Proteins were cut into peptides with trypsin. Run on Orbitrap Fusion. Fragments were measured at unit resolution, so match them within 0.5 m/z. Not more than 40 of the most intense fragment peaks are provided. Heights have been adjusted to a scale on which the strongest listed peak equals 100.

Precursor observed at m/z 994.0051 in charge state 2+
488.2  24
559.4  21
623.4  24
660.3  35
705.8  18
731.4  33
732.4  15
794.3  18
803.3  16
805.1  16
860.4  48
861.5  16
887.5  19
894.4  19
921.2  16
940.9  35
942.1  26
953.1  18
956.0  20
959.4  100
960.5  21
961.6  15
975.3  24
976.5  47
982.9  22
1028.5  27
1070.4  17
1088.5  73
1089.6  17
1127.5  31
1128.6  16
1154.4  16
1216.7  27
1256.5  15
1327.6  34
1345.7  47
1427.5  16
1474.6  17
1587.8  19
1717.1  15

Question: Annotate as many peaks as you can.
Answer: 959.4 (y11); 1088.5 (y12); 860.4 (y10); 1345.7 (y14); 660.3 (y8); 1327.6 (b12); 731.4 (y9); 1127.5 (b10); 1028.5 (b9); 1216.7 (y13); 488.2 (y6); 960.5 (y11 isotope); 559.4 (y7); 1587.8 (y16); 894.4 (y18++); 794.3 (y16++); 1089.6 (y12 isotope); 1474.6 (y15); 861.5 (y10 isotope); 1128.6 (b10 isotope); 921.2 (b19++); 732.4 (y9 isotope); 1256.5 (b11)

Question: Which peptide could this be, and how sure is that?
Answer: AQAELEEKEVEATAGGGAVK [99%]

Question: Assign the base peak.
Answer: The ion observed at m/z 959.4 is y11. It represents the last 11 residues (VEATAGGGAVK), charge 1+.

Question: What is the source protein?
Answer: Nucleoid-associated protein B2M23_11715 (B2M23_11715, A0A0U3FEL4), residues 36 to 55.

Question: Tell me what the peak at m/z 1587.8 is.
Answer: You are looking at y16 at m/z 1587.8, which corresponds to the last 16 residues (LEEKEVEATAGGGAVK), charge 1+.

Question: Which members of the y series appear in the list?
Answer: y6, y7, y8, y9, y10, y11, y12, y13, y14, y15, y16 and y18.